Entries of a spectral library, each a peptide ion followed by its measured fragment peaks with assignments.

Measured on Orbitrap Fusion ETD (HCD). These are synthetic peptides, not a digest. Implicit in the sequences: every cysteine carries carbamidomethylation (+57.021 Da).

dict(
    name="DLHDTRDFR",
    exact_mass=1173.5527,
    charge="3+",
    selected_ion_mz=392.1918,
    data=[(110.071, 0.24, "H immonium"), (112.087, 0.03, "R-NH3 immonium"), (117.102, 0.02), (129.102, 0.07), (130.086, 0.04), (136.076, 0.07), (141.102, 0.03), (147.113, 0.05), (156.101, 0.03), (175.119, 0.11, "y1"), (183.112, 0.04), (184.096, 0.02), (197.129, 0.04), (198.111, 0.03), (201.123, 0.43, "a2"), (229.119, 0.03, "b2"), (246.181, 0.03), (251.150, 0.03, "int. LH"), (253.093, 0.20, "int. HD"), (255.145, 0.03), (316.154, 0.40, "y7 3+"), (322.187, 0.31, "y2"), (325.671, 0.06), (339.175, 0.04, "y5-NH3 2+"), (347.685, 1.00, "y5 2+"), (353.850, 0.03, "y8 3+"), (354.182, 0.03, "y8 3+ iso1"), (357.176, 0.03), (366.178, 0.07, "b3"), (373.182, 0.09, "int. DTR"), (377.206, 0.03), (383.242, 0.05), (396.687, 0.03, "y6-NH3 2+"), (405.199, 0.25, "y6 2+"), (409.204, 0.04), (418.205, 0.03), (423.208, 0.02), (426.248, 0.04), (437.217, 0.11, "y3"), (442.277, 0.03), (442.758, 0.03), (443.710, 0.03), (465.215, 0.09, "y7-NH3 2+"), (473.728, 0.52, "y7 2+"), (474.747, 0.06), (481.204, 0.06, "b4"), (488.209, 0.03, "int. DTRD"), (497.777, 0.04), (498.267, 0.07), (511.331, 0.04), (514.310, 0.03), (529.775, 0.03), (530.267, 0.08, "y8 2+"), (535.262, 0.06), (538.255, 0.04), (586.346, 0.03), (625.262, 0.07), (626.390, 0.03), (642.371, 0.03), (686.358, 0.03), (706.364, 0.03), (771.407, 0.03), (792.360, 0.03, "y6-NH3"), (835.408, 0.03)]
)
P(correct): 99%

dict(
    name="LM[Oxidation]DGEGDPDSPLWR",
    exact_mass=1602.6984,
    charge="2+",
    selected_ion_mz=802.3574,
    data=[(129.102, 0.02), (136.076, 0.03), (169.134, 0.08), (175.119, 0.11, "y1"), (180.102, 0.43), (181.099, 0.03), (197.129, 0.05, "b2-CH4SO"), (217.137, 0.06), (227.175, 0.02), (244.100, 0.08), (245.132, 0.02), (261.127, 0.20, "b2"), (263.070, 0.07, "int. M[Oxidation]D"), (302.099, 0.04, "int. DGE"), (312.156, 0.04, "b3-CH4SO"), (320.091, 0.02, "int. M[Oxidation]DG"), (324.102, 0.03), (358.150, 0.04), (359.118, 0.02, "int. DGEG"), (361.199, 0.06, "y2"), (376.153, 0.11, "b3"), (415.178, 0.03), (433.174, 0.03, "b4"), (443.260, 0.02), (449.133, 0.05, "int. M[Oxidation]DGE"), (453.142, 0.03), (456.136, 0.02), (474.149, 0.08), (488.264, 0.03), (498.220, 0.03, "b5-CH4SO"), (534.221, 0.03, "a5"), (542.331, 0.03), (544.210, 0.02, "b5-H2O"), (562.218, 0.06, "b5"), (571.335, 0.17, "y4"), (621.181, 0.04), (658.365, 0.35, "y5"), (670.265, 0.08, "b7-CH4SO"), (673.348, 0.02), (674.357, 0.02), (689.403, 0.05), (703.415, 0.04), (716.253, 0.03, "b7-H2O"), (734.265, 0.12, "b7"), (737.306, 0.02, "y13-NH3 2+"), (745.811, 0.04, "y13 2+"), (761.357, 0.02), (770.357, 0.12, "p-CH4SO 2+"), (773.398, 0.03, "y6"), (774.478, 0.02), (784.484, 0.03), (793.353, 0.06, "p-H2O 2+"), (870.447, 1.00, "y7"), (884.422, 0.05), (885.428, 0.06), (886.440, 0.07), (985.477, 0.09, "y8"), (1042.496, 0.31, "y9"), (1057.475, 0.02), (1171.550, 0.06), (1228.560, 0.14, "y11"), (1279.658, 0.02), (1343.586, 0.32, "y12"), (1359.583, 0.02)]
)
P(correct): 99%

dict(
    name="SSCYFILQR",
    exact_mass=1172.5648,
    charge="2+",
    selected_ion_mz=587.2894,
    data=[(120.081, 0.08, "F immonium"), (129.066, 0.06), (129.102, 0.13), (130.086, 0.05), (133.043, 0.38, "C(cam) immonium"), (136.076, 0.10, "Y immonium"), (147.076, 0.11, "a2"), (147.113, 0.11), (147.457, 0.02), (147.469, 0.02), (175.072, 0.13, "b2"), (175.119, 0.16, "y1"), (178.206, 0.03), (178.224, 0.02), (185.164, 0.02), (201.123, 0.02), (213.160, 0.03), (226.083, 0.09), (228.134, 0.02), (242.150, 0.02, "int. LQ"), (244.092, 0.06), (248.069, 0.07, "int. SC"), (260.196, 0.21), (286.150, 0.02, "y2-NH3"), (296.106, 0.20, "int. CY-CO"), (303.179, 0.17, "y2"), (317.091, 0.28, "b3-H2O"), (320.123, 0.02), (324.100, 0.11, "int. CY"), (328.187, 0.29), (335.102, 0.15, "b3"), (375.225, 0.17), (379.163, 0.05), (399.233, 0.02, "y3-NH3"), (407.156, 0.08), (413.276, 0.06), (416.261, 0.43, "y3"), (441.274, 0.03), (470.172, 0.04, "a4"), (471.172, 0.08, "int. CYF"), (474.294, 0.02), (491.253, 0.05), (491.747, 0.02, "y7-NH3 2+"), (498.169, 0.05, "b4"), (500.259, 0.13, "y7 2+"), (529.348, 0.46, "y4"), (534.753, 0.02), (556.304, 0.02), (565.311, 0.02), (565.795, 0.02), (569.777, 0.02), (577.795, 0.03), (578.290, 0.09, "p-H2O 2+"), (609.207, 0.02), (617.355, 0.02), (627.225, 0.02, "b5-H2O"), (645.231, 0.02, "b5"), (659.382, 0.02, "y5-NH3"), (676.413, 1.00, "y5"), (732.390, 0.08), (839.298, 0.02), (839.478, 0.75, "y6"), (845.475, 0.06), (999.506, 0.28, "y7")]
)
P(correct): 99%

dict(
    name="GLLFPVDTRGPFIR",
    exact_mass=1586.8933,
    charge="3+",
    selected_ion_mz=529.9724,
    data=[(120.081, 0.04, "F immonium"), (143.118, 0.17, "a2"), (169.133, 0.01), (171.113, 0.11, "b2"), (175.119, 0.03, "y1"), (233.165, 0.06, "int. LF-CO"), (239.175, 0.04), (261.160, 0.02, "int. LF"), (284.197, 0.15, "b3"), (312.156, 0.01, "int. PVD"), (386.552, 0.11), (403.269, 0.01, "a4"), (423.751, 0.28, "y7 2+"), (431.265, 0.01, "b4"), (435.574, 0.02, "y11 3+"), (481.265, 0.04, "y8 2+"), (523.970, 0.01, "p-H2O 3+"), (570.815, 0.05, "y10-NH3 2+"), (579.325, 1.00, "y10 2+"), (589.347, 0.02, "y5"), (643.854, 0.01, "y11-H2O 2+"), (644.349, 0.02, "y11-NH3 2+"), (652.859, 0.59, "y11 2+"), (709.401, 0.42, "y12 2+"), (944.490, 0.02, "y8-NH3"), (983.527, 0.01)]
)
P(correct): 99%